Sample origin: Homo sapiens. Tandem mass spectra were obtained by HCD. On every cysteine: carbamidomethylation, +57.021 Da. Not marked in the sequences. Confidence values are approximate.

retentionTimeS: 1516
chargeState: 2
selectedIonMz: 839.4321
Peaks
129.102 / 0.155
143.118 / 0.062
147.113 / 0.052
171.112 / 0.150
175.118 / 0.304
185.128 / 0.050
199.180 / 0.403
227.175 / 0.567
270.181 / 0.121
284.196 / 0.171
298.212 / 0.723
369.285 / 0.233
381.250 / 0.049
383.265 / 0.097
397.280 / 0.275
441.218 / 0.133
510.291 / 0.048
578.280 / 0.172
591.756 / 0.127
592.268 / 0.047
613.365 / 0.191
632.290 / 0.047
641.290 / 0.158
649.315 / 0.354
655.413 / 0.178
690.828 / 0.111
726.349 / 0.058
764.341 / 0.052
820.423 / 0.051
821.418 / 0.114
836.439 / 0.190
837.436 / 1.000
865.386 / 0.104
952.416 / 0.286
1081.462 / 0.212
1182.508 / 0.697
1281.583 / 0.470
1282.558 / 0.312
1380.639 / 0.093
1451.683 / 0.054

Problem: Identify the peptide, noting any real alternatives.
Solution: LLAVVTESTDAHHER
Est. probability: 99%

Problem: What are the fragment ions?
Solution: 298.212 [b3]; 1182.508 [y10]; 227.175 [b2]; 1281.583 [y11]; 199.180 [a2]; 649.315 [y5]; 175.118 [y1]; 952.416 [y8]; 397.280 [b4]; 369.285 [a4]; 1081.462 [y9]; 578.280 [y4]; 284.196 [int. LAV]; 641.290 [y11++]; 171.112 [int. AV]; 441.218 [y3]; 591.756 [y10++]; 270.181 [int. AVV]; 690.828 [y12++]; 865.386 [y7]; 383.265 [int. LAVV]; 1380.639 [y12]; 143.118 [int. AV-CO]; 726.349 [y13++]; 1451.683 [y13]; 764.341 [y6]; 185.128 [int. LA]; 632.290 [y5-NH3]

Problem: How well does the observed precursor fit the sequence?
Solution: Error +0.9 ppm vs. calculated m/z 839.4314.

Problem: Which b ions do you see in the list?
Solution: b2, b3 and b4.

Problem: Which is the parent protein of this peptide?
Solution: ER membrane protein complex subunit 1 (EMC1, Q8N766), residues 740 to 754.